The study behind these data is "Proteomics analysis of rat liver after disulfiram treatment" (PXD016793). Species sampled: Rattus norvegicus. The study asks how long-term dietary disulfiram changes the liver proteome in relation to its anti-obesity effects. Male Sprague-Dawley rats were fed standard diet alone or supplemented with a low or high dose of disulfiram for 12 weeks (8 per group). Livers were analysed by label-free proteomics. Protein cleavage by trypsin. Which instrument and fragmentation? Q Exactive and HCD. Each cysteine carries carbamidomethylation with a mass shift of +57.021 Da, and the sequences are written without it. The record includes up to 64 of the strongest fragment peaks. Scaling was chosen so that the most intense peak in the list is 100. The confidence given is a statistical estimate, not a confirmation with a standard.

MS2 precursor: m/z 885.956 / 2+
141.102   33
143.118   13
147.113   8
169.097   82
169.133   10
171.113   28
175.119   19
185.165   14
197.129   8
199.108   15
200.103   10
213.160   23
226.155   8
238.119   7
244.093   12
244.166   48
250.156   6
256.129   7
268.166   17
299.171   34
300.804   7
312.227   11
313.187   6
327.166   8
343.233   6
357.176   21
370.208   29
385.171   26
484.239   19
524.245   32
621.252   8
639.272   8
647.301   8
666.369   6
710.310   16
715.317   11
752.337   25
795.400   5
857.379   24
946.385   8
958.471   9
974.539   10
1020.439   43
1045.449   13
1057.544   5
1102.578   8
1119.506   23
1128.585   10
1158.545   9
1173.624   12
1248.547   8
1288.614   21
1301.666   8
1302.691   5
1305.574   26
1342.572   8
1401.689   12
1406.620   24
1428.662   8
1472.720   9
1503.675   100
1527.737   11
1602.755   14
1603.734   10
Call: AVQALCAVYEHWVPK
P(correct): 99%
Also possible: none
Mods: only the fixed ones
Calculated mass: 1769.8923 Da
Intensity explained: 25%
Protein: UDP-glucose 6-dehydrogenase (Ugdh, O70199)
Taxon: Rattus norvegicus
Observed mass: 1769.897 Da
Stretches of unproven order: A1-V2, H11-W12
Ion assignments: [(147.113, "y(1)"), (244.166, "y(2)"), (343.233, "y(3)"), (666.369, "y(5)"), (795.400, "y(6)"), (958.471, "y(7)"), (1057.544, "y(8)"), (1128.585, "y(9)"), (1288.614, "y(10)"), (1401.689, "y(11)"), (1472.720, "y(12)"), (171.113, "b(2)"), (299.171, "b(3)"), (370.208, "b(4)"), (1428.662, "b(12)"), (1527.737, "b(13)"), (226.155, "y(2)-H2O"), (143.118, "a(2)"), (313.187, "internal QAL")]
Another precursor seems to contribute: APVPTGEVYFADSFDR, charge 2, m/z 885.91; its peaks: b(2) 169.097, y(1) 175.119, b(3) 268.166, y(4) 524.245, y(5) 639.272, y(6) 710.310, y(7) 857.379, y(8) 1020.439, y(9) 1119.506, y(10) 1248.547, y(11) 1305.574, y(12) 1406.620, y(13) 1503.675